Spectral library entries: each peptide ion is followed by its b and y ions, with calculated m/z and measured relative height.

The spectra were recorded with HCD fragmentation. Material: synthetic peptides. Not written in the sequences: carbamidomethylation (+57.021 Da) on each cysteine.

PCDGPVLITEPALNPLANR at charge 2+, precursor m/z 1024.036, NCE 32
175.119	11	y1
258.091	28	b2
289.162	5	y2
360.199	5	y3
373.118	35	b3
430.139	26	b4
527.192	7	b5
570.336	26	y5
626.260	32	b6
684.379	13	y6
739.344	37	b7
797.463	5	y7
852.428	14	b8
868.500	4	y8
965.553	100	y9
1094.595	23	y10
1195.643	94	y11
1308.727	61	y12
1421.811	40	y13
1520.880	4	y14
1617.932	8	y15
1674.954	9	y16
1789.981	5	y17

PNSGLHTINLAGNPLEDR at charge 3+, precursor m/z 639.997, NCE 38
175.119	71	y1
212.103	35	b2
290.146	37	y2
299.135	9	b3
303.653	32	b6(2+)
315.166	34	y5(2+)
354.177	41	b7(2+)
356.156	7	b4
372.188	3	y6(2+)
410.719	7	b8(2+)
419.188	25	y3
436.217	3	y8(2+)
467.741	61	b9(2+)
469.241	16	b5
524.283	12	b10(2+)
532.273	26	y4
559.801	2	b11(2+)
606.299	17	b6
629.325	100	y5
707.347	17	b7
725.376	4	y13(2+)
743.368	16	y6
800.390	89	y7
820.431	11	b8
871.427	65	y8
872.437	27	b17(2+)
934.474	24	b9
984.511	17	y9
1047.558	6	b10
1098.554	33	y10
1175.617	3	b12
1211.638	8	y11
1312.686	9	y12
1449.745	3	y13

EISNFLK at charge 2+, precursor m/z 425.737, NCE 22
147.113	27	y1
243.134	4	b2
260.197	15	y2
261.158	3	y4(2+)
304.674	12	y5(2+)
361.216	2	y6(2+)
407.265	20	y3
521.308	19	y4
608.340	100	y5
721.424	2	y6

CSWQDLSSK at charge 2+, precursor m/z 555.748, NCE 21
147.113	8	y1
234.145	16	y2
248.070	72	b2
321.177	38	y3
432.217	17	y7(2+)
434.149	18	b3
434.261	25	y4
475.733	2	y8(2+)
549.288	40	y5
562.208	13	b4
677.235	16	b5
677.346	56	y6
790.319	10	b6
863.426	100	y7
877.351	3	b7
950.458	19	y8

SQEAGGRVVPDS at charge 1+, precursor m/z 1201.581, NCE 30
216.098	2	b2
318.130	3	y3
345.140	2	b3
416.178	2	b4
417.198	2	y4
686.322	10	b7
785.390	3	b8
857.448	19	y9
884.458	12	b9
1096.538	100	b11
1114.549	21	y11